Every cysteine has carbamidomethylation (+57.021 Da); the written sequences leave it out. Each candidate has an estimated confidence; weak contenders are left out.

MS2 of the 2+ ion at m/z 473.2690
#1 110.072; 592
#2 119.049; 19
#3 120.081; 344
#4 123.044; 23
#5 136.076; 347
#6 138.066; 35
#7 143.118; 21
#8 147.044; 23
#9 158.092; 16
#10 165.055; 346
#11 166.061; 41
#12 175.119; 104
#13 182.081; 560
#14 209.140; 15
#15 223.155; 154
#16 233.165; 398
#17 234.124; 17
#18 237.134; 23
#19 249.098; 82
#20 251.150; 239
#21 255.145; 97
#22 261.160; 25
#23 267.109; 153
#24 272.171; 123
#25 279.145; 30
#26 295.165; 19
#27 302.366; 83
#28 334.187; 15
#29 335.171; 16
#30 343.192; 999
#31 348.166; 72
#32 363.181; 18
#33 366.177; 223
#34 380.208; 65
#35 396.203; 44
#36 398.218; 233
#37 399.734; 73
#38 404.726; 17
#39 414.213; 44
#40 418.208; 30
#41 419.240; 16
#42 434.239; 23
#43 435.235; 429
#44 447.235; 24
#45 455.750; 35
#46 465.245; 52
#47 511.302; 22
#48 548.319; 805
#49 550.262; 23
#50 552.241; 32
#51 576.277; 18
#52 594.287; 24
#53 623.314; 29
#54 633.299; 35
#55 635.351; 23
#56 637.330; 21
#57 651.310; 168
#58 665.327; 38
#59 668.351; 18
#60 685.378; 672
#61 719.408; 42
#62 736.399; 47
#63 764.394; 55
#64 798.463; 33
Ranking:
- FIHLYPR (confidence 0.99)
Monoisotopic mass: 944.5232 Da
Error: +0.2 ppm
Explained intensity: 69%
Cleavages seen: 6 of 6
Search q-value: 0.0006
Precursor neutral mass: 944.523 Da
Stretches of unproven order: none
Peaks accounted for:
#1 110.072; 592 [H immonium]
#2 119.049; 19 [n/a]
#3 120.081; 344 [F immonium]
#4 123.044; 23 [n/a]
#5 136.076; 347 [Y immonium]
#6 138.066; 35 [n/a]
#7 143.118; 21 [n/a]
#8 147.044; 23 [n/a]
#9 158.092; 16 [y1-NH3]
#10 165.055; 346 [n/a]
#11 166.061; 41 [n/a]
#12 175.119; 104 [y1]
#13 182.081; 560 [n/a]
#14 209.140; 15 [n/a]
#15 223.155; 154 [internal-IH-CO]
#16 233.165; 398 [a2]
#17 234.124; 17 [n/a]
#18 237.134; 23 [n/a]
#19 249.098; 82 [n/a]
#20 251.150; 239 [internal-IH]
#21 255.145; 97 [y2-NH3]
#22 261.160; 25 [b2]
#23 267.109; 153 [n/a]
#24 272.171; 123 [y2]
#25 279.145; 30 [n/a]
#26 295.165; 19 [n/a]
#27 302.366; 83 [n/a]
#28 334.187; 15 [n/a]
#29 335.171; 16 [n/a]
#30 343.192; 999 [y5++]
#31 348.166; 72 [n/a]
#32 363.181; 18 [n/a]
#33 366.177; 223 [n/a]
#34 380.208; 65 [b3-H2O]
#35 396.203; 44 [n/a]
#36 398.218; 233 [b3]
#37 399.734; 73 [y6++]
#38 404.726; 17 [n/a]
#39 414.213; 44 [internal-HLY]
#40 418.208; 30 [y3-NH3]
#41 419.240; 16 [n/a]
#42 434.239; 23 [n/a]
#43 435.235; 429 [y3]
#44 447.235; 24 [n/a]
#45 455.750; 35 [n/a]
#46 465.245; 52 [n/a]
#47 511.302; 22 [b4]
#48 548.319; 805 [y4]
#49 550.262; 23 [n/a]
#50 552.241; 32 [n/a]
#51 576.277; 18 [n/a]
#52 594.287; 24 [n/a]
#53 623.314; 29 [n/a]
#54 633.299; 35 [n/a]
#55 635.351; 23 [n/a]
#56 637.330; 21 [n/a]
#57 651.310; 168 [n/a]
#58 665.327; 38 [n/a]
#59 668.351; 18 [y5-NH3]
#60 685.378; 672 [y5]
#61 719.408; 42 [n/a]
#62 736.399; 47 [n/a]
#63 764.394; 55 [n/a]
#64 798.463; 33 [y6]

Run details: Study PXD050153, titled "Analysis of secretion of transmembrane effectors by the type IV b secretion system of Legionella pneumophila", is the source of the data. The sample originates from Legionella pneumophila. The enzyme used for digestion was trypsin. The instrument in this experiment was Q Exactive; ions were fragmented by HCD.